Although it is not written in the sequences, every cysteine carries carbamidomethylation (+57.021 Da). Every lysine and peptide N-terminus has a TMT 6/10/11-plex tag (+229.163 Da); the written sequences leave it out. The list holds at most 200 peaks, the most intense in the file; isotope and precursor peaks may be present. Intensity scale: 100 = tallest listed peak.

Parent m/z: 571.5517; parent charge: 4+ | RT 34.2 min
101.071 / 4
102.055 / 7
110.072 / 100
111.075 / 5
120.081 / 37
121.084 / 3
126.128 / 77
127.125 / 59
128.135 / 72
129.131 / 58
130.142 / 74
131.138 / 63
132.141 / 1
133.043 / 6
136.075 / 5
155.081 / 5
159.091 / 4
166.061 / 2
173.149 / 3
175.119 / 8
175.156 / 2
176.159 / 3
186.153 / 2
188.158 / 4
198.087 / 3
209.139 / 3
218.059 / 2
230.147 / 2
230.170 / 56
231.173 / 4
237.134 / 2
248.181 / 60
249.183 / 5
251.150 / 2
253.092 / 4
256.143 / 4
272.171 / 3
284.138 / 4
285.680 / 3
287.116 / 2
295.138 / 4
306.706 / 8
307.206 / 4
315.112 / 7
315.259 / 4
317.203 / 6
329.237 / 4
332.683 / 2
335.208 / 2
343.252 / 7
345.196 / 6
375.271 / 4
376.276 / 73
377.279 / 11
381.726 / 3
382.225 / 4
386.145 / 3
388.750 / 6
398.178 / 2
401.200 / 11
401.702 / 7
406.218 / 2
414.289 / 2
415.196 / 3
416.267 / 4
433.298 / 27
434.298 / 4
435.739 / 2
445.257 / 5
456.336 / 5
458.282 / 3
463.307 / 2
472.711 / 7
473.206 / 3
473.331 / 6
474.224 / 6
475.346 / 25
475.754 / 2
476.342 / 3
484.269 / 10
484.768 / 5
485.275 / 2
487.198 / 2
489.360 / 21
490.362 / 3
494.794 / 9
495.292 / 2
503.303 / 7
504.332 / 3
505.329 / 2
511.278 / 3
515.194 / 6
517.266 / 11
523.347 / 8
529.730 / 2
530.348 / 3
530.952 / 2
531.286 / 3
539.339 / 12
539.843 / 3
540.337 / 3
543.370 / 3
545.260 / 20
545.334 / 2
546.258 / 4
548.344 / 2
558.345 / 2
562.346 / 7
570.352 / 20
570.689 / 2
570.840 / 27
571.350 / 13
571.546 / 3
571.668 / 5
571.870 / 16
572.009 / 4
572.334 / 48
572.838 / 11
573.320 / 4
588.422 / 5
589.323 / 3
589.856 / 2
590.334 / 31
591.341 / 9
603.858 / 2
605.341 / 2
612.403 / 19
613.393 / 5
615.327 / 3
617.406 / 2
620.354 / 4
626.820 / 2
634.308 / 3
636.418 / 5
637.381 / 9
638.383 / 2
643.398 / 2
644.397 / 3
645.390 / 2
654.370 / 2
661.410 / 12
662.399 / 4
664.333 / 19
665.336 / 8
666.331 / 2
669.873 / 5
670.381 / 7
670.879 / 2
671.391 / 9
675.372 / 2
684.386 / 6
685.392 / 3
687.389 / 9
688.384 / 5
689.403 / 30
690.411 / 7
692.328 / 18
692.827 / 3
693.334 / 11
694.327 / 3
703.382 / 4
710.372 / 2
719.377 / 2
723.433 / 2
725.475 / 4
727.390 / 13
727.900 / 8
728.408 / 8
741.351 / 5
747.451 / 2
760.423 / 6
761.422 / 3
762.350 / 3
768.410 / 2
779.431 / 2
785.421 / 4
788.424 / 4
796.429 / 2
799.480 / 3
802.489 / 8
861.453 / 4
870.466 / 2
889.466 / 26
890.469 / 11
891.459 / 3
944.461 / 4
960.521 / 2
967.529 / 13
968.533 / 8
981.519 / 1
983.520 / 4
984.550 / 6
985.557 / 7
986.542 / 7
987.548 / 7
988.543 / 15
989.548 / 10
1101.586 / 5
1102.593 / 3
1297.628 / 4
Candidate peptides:
1) SVSSVLPGCAEPWNHGK, 0.99
Modifications: only the fixed ones | Calculated mass: 2282.1883 Da | Cleavages seen: 12 of 16 | Observed mass: 2282.178 Da
Interpreted peaks:
y(1) 376.276
y(2) 433.298
y(3)²⁺ 285.680
y(5)²⁺ 435.739
y(6) 967.529
y(6)²⁺ 484.269
y(9)²⁺ 664.333
b(1) 317.203
b(2) 416.267
b(3) 503.303
b(4) 590.334
b(5) 689.403
b(6) 802.489
y(6)-NH3²⁺ 475.754
b(5)-H2O 671.391
a(5) 661.410
int PGC 315.112
int PGCAE 515.194
immonium E 102.055
immonium H 110.072
immonium C(cam) 133.043
immonium W 159.091
whole tag 230.170
reporter 126.128
reporter 127.125
reporter 128.135
reporter 129.131
reporter 130.142
reporter 131.138
immonium H iso1 111.075
reporter iso1 132.141
whole tag iso1 231.173
y(1) iso1 377.279
y(2) iso1 434.298
y(6)²⁺ iso1 484.768
b(4) iso1 591.341
b(5) iso1 690.411
y(6) iso1 968.533

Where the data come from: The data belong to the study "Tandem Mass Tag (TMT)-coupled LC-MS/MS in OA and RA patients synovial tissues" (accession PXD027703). The biological source of the sample is Homo sapiens. Enzymatic digestion was performed using trypsin. Acquisition details: instrument Q Exactive, fragmentation HCD.